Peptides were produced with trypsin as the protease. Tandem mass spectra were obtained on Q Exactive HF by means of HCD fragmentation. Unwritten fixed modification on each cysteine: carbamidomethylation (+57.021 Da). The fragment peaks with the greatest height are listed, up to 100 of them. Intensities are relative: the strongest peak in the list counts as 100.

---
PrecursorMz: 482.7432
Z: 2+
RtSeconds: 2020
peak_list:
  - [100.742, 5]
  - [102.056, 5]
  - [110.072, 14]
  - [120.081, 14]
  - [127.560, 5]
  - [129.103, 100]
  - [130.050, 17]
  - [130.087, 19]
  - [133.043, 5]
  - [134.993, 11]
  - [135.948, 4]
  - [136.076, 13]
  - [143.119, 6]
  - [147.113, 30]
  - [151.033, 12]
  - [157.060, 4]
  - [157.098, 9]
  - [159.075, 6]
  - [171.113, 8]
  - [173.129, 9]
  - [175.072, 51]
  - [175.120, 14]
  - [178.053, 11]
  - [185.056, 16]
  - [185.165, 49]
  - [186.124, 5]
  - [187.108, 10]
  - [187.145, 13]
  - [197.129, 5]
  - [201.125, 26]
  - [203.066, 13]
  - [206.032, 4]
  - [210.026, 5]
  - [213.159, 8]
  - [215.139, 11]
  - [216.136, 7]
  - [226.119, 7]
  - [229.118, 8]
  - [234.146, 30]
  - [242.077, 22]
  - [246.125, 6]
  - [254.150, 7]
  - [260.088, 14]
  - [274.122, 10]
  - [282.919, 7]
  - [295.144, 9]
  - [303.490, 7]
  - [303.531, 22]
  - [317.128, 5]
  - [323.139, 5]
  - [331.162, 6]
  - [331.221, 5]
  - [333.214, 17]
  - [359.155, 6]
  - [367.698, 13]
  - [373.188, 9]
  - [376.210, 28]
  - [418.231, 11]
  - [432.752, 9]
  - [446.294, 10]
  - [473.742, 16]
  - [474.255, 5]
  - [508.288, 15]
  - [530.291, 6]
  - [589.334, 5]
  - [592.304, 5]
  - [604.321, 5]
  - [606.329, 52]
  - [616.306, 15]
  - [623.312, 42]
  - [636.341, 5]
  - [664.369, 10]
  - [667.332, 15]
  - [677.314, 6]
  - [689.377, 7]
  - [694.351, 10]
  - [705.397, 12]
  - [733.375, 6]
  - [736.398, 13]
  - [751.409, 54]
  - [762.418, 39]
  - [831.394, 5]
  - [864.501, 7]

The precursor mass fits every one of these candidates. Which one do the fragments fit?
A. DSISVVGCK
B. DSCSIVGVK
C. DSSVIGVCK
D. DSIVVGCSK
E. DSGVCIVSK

DSGVCIVSK, option E. Matched b and y ions per candidate: 3 for A, 3 for B, 3 for C, 4 for D and 10 for E.

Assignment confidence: 99%
What each peak is:
mz,ion
129.10,y1-H2O
606.33,y5
175.07,a2
762.42,y7
147.11,y1
234.15,y2
242.08,b3-H2O
130.09,y1-NH3
333.21,y3
185.06,b2-H2O
260.09,b3
203.07,b2
705.40,y6
215.14,y4-NH3^2+
446.29,y4
373.19,int(VCI)
216.14,y2-H2O
359.16,b4
331.16,a4
133.04,imm. C(cam)
317.13,int(GVC)